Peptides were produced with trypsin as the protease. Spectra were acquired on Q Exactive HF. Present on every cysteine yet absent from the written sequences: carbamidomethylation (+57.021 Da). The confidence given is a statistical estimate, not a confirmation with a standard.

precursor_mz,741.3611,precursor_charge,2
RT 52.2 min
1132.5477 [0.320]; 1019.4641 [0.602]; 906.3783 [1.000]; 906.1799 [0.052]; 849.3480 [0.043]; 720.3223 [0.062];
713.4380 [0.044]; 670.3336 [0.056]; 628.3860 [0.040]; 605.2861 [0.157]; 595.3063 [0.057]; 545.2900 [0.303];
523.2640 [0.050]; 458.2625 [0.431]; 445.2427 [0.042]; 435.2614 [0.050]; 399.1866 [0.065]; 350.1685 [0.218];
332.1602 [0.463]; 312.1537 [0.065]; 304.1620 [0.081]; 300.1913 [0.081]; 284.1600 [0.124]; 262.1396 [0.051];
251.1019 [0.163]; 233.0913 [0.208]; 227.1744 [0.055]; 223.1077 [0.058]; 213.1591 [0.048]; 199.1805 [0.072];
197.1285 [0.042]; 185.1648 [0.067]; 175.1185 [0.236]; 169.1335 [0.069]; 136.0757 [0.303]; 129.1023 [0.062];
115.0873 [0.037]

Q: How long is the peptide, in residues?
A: Its length is 13 residues.

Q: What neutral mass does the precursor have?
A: The expression (m/z − 1.00728) × 2 evaluates to 1480.708 Da.

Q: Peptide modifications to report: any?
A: No, none to report.

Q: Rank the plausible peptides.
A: {"YSVLLGEDTAEER": "99%"}

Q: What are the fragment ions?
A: 175.1185: y1, 304.1620: y2, 605.2861: y5, 720.3223: y6, 849.3480: y7, 906.3783: y8, 1019.4641: y9, 1132.5477: y10, 251.1019: b2, 350.1685: b3, 233.0913: b2-H2O, 332.1602: b3-H2O, 445.2427: b4-H2O, 223.1077: a2, 185.1648: int. VL-CO, 199.1805: int. LL-CO, 213.1591: int. VL, 227.1744: int. LL, 300.1913: int. SVL, 136.0757: Imm-Y

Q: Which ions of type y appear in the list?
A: y1, y2, y5, y6, y7, y8, y9 and y10.

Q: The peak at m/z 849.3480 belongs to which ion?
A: The peak at m/z 849.3480 is assigned to y7, which represents the last 7 residues (EDTAEER), charge 1+.